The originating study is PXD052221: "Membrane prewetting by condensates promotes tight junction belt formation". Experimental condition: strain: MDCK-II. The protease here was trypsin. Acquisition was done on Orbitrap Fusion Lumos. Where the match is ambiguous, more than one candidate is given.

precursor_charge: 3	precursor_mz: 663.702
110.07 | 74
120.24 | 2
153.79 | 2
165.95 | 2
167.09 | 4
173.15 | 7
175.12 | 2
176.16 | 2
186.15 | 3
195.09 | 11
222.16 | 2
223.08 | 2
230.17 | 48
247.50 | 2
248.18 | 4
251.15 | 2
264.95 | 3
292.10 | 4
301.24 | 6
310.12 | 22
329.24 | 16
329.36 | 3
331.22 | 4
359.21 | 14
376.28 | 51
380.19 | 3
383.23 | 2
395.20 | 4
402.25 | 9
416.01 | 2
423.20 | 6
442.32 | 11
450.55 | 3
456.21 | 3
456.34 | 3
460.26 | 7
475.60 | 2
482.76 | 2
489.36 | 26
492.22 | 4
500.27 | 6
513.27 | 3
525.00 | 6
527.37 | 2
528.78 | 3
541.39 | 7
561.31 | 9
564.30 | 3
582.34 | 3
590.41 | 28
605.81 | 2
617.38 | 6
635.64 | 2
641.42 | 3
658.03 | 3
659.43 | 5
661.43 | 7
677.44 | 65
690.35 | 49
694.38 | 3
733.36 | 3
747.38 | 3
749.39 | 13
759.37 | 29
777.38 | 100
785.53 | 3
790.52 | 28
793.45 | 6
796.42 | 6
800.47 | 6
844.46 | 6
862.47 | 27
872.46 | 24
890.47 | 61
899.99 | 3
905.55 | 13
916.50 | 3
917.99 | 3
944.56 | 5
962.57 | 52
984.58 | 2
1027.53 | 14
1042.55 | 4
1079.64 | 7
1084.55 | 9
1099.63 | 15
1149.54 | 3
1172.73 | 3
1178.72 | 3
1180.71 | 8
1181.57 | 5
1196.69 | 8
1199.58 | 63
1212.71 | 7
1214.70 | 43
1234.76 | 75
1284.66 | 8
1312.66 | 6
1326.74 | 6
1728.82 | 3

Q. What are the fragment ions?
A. 376.28 y1 +K(+229.16), 489.36 y2 +L, 590.41 y3 +T, 677.44 y4 +S, 790.52 y5 +I, 905.55 y6 +D, 962.57 y7 +G, 1099.63 y8 +H, 1212.71 y9 +L, 359.21 b1 +(+229.16)-E, 460.26 b2 +T, 561.31 b3 +T, 690.35 b4 +E, 777.38 b5 +S, 890.47 b6 +L, 1027.53 b7 +H, 1084.55 b8 +G, 1199.58 b9 +D, 1312.66 b10 +I, 659.43 y4-H2O, 944.56 y7-H2O, 759.37 b5-H2O, 872.46 b6-H2O, 1181.57 b9-H2O, 331.22 a1, 749.39 a5, 862.47 a6, 1284.66 a10, 658.03 precursor-NH3^3, 167.09 internal HG-CO, 195.09 internal HG, 251.15 internal LH, 310.12 internal HGD, 395.20 internal SLHG, 423.20 internal LHGD, 110.07 immonium H, 230.17 cleaved tag

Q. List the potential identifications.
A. (+229.16)-ETTESLHGDISTLK(+229.16)
ID confidence: very high, 99%
Runners-up: none close